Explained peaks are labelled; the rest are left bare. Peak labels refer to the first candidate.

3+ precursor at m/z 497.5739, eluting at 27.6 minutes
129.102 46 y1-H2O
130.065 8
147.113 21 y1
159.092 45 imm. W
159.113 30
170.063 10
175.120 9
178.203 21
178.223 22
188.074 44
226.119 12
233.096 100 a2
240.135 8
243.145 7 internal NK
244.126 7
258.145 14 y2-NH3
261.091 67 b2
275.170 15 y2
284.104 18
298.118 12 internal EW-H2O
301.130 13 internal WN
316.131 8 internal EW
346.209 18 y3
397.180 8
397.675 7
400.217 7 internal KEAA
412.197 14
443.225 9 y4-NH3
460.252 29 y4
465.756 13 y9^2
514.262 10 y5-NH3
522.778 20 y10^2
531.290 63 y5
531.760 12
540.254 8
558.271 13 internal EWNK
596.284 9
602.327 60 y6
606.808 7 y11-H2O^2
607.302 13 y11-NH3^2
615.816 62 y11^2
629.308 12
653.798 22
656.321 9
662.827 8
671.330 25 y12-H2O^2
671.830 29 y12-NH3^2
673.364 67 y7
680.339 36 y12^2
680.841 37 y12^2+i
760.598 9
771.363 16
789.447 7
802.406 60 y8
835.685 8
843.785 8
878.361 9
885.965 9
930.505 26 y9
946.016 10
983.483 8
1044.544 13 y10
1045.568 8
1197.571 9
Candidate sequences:
* MEWNKEAAANAQK	high
Modifications: none
Calculated mass: 1489.6984 Da
Intensity explained: 71%
Cleavages seen: 12 of 12
Residues whose order the peaks leave open: none

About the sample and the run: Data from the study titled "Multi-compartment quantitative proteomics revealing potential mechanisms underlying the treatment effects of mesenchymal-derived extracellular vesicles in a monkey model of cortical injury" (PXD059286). The sample was prepared from Macaca mulatta. The sample: material: depleted plasma; health: cortical injury of primary motor cortex; time: 14 days after injury (before second infusion). Protease: trypsin. Acquisition: HCD on Orbitrap Fusion Lumos.